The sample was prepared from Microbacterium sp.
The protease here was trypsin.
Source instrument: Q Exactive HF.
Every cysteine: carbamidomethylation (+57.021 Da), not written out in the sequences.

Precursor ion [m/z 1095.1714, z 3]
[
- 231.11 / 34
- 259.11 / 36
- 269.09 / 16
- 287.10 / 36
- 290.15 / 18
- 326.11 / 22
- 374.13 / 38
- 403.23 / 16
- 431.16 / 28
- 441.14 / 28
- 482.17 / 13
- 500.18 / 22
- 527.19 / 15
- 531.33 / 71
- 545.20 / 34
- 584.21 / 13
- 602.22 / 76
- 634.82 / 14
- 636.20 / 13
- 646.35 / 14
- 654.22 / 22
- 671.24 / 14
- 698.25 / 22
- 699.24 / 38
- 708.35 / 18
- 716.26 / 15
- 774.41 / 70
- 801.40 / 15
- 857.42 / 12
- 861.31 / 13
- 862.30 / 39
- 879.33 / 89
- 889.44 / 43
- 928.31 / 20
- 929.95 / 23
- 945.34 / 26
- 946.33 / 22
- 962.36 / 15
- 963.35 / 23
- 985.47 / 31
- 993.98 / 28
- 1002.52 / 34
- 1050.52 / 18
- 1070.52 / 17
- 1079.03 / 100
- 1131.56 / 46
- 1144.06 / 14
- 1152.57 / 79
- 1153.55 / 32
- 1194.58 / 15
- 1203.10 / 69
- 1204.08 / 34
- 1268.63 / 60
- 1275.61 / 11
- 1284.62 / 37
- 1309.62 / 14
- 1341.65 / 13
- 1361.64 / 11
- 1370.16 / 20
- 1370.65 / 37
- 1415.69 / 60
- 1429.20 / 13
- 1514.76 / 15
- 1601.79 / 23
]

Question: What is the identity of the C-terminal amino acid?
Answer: It is arginine (R).

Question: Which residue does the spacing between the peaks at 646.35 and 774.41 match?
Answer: The step is 128.06; glutamine (Q) has residue mass 128.06 and matches it.

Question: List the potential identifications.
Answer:
- (-17.03)-QFDGNGNYTFGLQEQSVFHEIDQDKIDR (99%)

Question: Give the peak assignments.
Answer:
1079.03	y18(2+)
879.33	b8
1152.57	y19(2+)
602.22	b6
531.33	y4
774.41	y6
1203.10	y20(2+)
1415.69	y11
1268.63	y10
1131.56	y9
889.44	y7
862.30	b8-NH3
374.13	b3
699.24	b7-NH3
1370.65	y23(2+) M+1
1284.62	y21(2+)
287.10	internal-DGN
259.11	b2
231.11	a2
545.20	b5
1002.52	y8
985.47	y16-NH3(2+)
993.98	y16(2+)
431.16	b4
929.95	y15(2+)
1601.79	y13
963.35	b9-NH3
698.25	b7-H2O
1370.16	y23(2+)
1050.52	y17(2+)
708.35	y11(2+)
290.15	y2
1070.52	y18-NH3(2+)
403.23	y3
962.36	b9-H2O
527.19	b5-H2O
1194.58	y20-NH3(2+)
716.26	b7
1514.76	y12
801.40	y13(2+)
634.82	y10(2+)
646.35	y5
1144.06	y19-NH3(2+)
1341.65	y22(2+)
584.21	b6-H2O
861.31	b8-H2O
1361.64	y23-NH3(2+)
1275.61	y21-H2O(2+)

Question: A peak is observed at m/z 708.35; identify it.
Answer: The ion observed at m/z 708.35 is y11(2+). It represents the last 11 residues (FHEIDQDKIDR), charge 2+.

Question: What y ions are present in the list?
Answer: y2, y3, y4, y5, y6, y7, y8, y9, y10, y11, y12, y13, y15, y16, y17, y18, y19, y20, y21, y22 and y23.

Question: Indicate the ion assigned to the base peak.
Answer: The ion y18(2+) accounts for m/z 1079.03: the last 18 residues (GLQEQSVFHEIDQDKIDR), charge 2+.